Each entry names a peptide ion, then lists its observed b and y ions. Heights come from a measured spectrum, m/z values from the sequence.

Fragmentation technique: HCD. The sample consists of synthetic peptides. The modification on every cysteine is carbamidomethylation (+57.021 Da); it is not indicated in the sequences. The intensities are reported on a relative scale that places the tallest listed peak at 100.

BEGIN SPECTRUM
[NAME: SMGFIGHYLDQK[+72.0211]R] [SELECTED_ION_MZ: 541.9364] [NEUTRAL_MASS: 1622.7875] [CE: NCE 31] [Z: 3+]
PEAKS
[175.119] 46 = y1
[219.080] 26 = b2
[252.150] 3 = y3^2
[276.101] 9 = b3
[375.235] 6 = y2
[447.738] 1 = y6^2
[503.294] 21 = y3
[503.744] 1 = b9^2
[516.267] 29 = y7^2
[544.778] 31 = y8^2
[601.320] 17 = y9^2
[618.321] 23 = y4
[625.287] 2 = b11^2
[674.854] 9 = y10^2
[703.365] 100 = y11^2
[731.405] 30 = y5
[768.885] 3 = y12^2
[894.468] 51 = y6
[1031.527] 16 = y7
[1088.548] 21 = y8
[1201.632] 1 = y9
END SPECTRUM

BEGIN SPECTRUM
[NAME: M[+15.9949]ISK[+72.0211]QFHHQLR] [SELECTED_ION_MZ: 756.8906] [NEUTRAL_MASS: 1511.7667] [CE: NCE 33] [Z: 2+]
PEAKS
[175.119] 31 = y1
[261.127] 21 = b2
[288.203] 19 = y2
[348.159] 12 = b3
[416.262] 40 = y3
[419.228] 2 = y6^2
[483.257] 4 = y7^2
[548.275] 3 = b4
[553.320] 100 = y4
[583.315] 13 = y8^2
[626.831] 64 = y9^2
[676.333] 4 = b5
[683.373] 14 = y10^2
[690.379] 70 = y5
[823.402] 4 = b6
[837.448] 64 = y6
[960.461] 5 = b7
[965.506] 63 = y7
[1097.520] 5 = b8
[1165.623] 26 = y8
[1225.578] 4 = b9
[1252.655] 92 = y9
[1338.662] 4 = b10
[1365.739] 3 = y10
END SPECTRUM

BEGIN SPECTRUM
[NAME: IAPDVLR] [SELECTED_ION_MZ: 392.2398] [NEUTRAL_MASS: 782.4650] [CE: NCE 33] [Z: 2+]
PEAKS
[175.119] 32 = y1
[185.128] 14 = b2
[288.203] 13 = y2
[300.179] 47 = y5^2
[335.698] 1 = y6^2
[387.271] 67 = y3
[496.277] 1 = b5
[502.298] 100 = y4
[599.351] 81 = y5
[670.388] 17 = y6
END SPECTRUM

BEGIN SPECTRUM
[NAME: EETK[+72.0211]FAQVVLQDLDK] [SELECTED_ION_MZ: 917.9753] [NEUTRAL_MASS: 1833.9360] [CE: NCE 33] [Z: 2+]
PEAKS
[147.113] 75 = y1
[259.092] 16 = b2
[262.140] 38 = y2
[490.251] 15 = y4
[618.309] 17 = y5
[731.393] 63 = y6
[830.462] 26 = y7
[929.530] 36 = y8
[1057.589] 44 = y9
[1128.626] 100 = y10
[1275.694] 54 = y11
END SPECTRUM

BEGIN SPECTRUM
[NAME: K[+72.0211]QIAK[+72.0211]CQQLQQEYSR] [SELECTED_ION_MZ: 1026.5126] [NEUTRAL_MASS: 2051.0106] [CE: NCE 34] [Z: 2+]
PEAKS
[175.119] 34 = y1
[262.151] 13 = y2
[329.182] 100 = b2
[425.214] 29 = y3
[442.266] 50 = b3
[513.303] 22 = b4
[554.257] 19 = y4
[682.315] 16 = y5
[810.374] 30 = y6
[923.458] 30 = y7
[1051.517] 23 = y8
[1179.575] 22 = y9
END SPECTRUM

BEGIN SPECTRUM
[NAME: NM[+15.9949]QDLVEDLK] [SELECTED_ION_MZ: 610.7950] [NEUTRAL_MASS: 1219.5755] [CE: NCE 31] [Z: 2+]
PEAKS
[147.113] 100 = y1
[260.197] 64 = y2
[262.086] 45 = b2
[358.713] 3 = y6^2
[375.224] 30 = y3
[390.144] 3 = b3
[504.266] 43 = y4
[553.774] 10 = y9^2
[603.335] 32 = y5
[618.255] 5 = b5
[716.419] 18 = y6
[717.324] 2 = b6
[831.446] 38 = y7
[846.366] 1 = b7
[959.504] 19 = y8
[961.393] 2 = b8
END SPECTRUM

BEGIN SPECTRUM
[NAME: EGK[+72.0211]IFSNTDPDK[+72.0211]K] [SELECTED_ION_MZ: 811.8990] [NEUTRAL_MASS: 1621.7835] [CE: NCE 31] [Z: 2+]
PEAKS
[147.113] 12 = y1
[187.071] 5 = b2
[347.229] 39 = y2
[387.187] 97 = b3
[388.195] 17 = y6^2
[462.256] 6 = y3
[475.235] 3 = b8^2
[500.271] 10 = b4
[559.309] 100 = y4
[647.340] 7 = b5
[674.336] 9 = y5
[734.372] 2 = b6
[747.378] 1 = y12^2
[775.383] 7 = y6
[889.426] 12 = y7
[949.463] 1 = b8
[976.458] 47 = y8
[1064.490] 1 = b9
[1123.527] 60 = y9
[1161.542] 1 = b10
[1236.611] 13 = y10
END SPECTRUM